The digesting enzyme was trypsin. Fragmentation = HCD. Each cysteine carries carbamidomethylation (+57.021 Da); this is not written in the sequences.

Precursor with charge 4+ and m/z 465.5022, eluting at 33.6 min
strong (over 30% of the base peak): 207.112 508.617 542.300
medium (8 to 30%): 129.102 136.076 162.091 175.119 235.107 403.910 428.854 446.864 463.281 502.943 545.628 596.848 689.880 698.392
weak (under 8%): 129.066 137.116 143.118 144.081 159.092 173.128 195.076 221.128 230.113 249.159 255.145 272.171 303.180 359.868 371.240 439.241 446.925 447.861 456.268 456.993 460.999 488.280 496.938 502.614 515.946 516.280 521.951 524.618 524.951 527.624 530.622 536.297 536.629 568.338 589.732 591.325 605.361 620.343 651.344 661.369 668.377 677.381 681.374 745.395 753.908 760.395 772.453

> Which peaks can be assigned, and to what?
[(129.066, "internal GA"), (175.119, "y_1"), (207.112, "a_2"), (230.113, "internal TQ"), (235.107, "b_2"), (255.145, "y_2-NH3"), (272.171, "y_2"), (371.240, "y_3"), (403.910, "y_11 3+"), (446.925, "y_12 3+"), (460.999, "precursor-H2O 4+"), (463.281, "y_8 2+"), (508.617, "y_14 3+"), (542.300, "y_15 3+"), (568.338, "y_10-NH3 2+"), (591.325, "y_16 3+"), (596.848, "y_11-NH3 2+"), (605.361, "y_11 2+"), (661.369, "y_12-NH3 2+"), (689.880, "y_13-NH3 2+"), (698.392, "y_13 2+"), (753.908, "y_14-NH3 2+")]

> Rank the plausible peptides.
SFTQGEGARPLSTRVPR (almost certain, 99%)